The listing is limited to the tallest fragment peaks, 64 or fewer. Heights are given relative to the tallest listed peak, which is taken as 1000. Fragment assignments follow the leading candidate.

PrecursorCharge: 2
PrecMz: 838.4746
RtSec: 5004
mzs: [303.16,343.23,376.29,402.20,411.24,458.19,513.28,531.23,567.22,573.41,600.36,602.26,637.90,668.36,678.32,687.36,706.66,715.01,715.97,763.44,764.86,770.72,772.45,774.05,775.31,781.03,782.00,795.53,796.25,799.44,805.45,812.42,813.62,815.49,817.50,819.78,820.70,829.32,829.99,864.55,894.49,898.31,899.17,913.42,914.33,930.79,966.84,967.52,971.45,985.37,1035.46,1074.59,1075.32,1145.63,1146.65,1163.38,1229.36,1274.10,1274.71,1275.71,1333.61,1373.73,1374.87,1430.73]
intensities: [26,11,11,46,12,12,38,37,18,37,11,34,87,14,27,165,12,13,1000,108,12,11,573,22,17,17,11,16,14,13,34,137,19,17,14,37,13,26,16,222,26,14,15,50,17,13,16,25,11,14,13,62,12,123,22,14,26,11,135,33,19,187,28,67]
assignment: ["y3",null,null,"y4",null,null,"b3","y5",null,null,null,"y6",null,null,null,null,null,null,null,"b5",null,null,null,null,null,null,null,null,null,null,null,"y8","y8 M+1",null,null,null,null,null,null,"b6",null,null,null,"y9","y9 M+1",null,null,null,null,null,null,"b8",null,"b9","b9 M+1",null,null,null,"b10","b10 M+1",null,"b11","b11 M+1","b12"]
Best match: [TMT6plex]-LGLSYTPLAEVGLN
Match probability: 99%
Mods: a TMT 6/10/11-plex tag on the N-terminus
Precursor mass error: -2.9 ppm
Explained intensity: 36%
Protein match: DNA-dependent protein kinase catalytic subunit (PRKDC, P78527)
Position in protein: 758-771
Species: Homo sapiens
Precursor neutral mass: 1674.935 Da
Specificity: one end was not made by the enzyme
Order taken from the database: L1-L3, S4-Y5, P7-L8, L13-N14

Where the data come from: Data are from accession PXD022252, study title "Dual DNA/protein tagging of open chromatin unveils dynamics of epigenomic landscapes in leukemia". Sample organism: Homo sapiens. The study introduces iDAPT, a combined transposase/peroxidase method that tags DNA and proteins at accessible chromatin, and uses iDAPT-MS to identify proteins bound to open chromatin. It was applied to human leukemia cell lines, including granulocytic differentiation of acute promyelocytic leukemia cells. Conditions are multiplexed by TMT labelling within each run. Experimental condition: material: nuclear lysate; extract: streptavidin enrichment of biotin-tagged chromatin proteins. Proteins were proteolysed with trypsin. For these measurements the instrument was LTQ Orbitrap and fragmentation was done by CID. Expect fragment mass errors of up to 0.5 m/z.